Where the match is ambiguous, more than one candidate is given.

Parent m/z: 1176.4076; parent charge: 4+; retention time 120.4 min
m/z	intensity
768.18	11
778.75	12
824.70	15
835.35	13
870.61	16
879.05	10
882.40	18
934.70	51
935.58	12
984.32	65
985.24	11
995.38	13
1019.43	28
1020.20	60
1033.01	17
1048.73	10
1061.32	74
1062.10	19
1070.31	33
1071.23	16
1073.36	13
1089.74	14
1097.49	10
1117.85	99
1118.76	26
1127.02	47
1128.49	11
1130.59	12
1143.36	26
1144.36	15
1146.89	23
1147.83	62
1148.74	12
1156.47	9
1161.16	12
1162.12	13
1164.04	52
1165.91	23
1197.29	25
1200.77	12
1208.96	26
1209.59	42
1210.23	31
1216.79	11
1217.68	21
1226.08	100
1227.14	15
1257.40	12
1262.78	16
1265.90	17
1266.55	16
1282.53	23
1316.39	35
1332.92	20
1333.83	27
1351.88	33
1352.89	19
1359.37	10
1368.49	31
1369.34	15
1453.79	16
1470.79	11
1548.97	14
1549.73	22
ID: no reliable match
Measured neutral mass: 4701.601 Da

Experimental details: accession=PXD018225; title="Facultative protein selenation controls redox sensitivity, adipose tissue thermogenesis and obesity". The sample is from Mus musculus. The protease used was trypsin. Spectra were acquired by CID fragmentation; the instrument was LTQ Orbitrap Velos. Fragment tolerance: 0.5 m/z.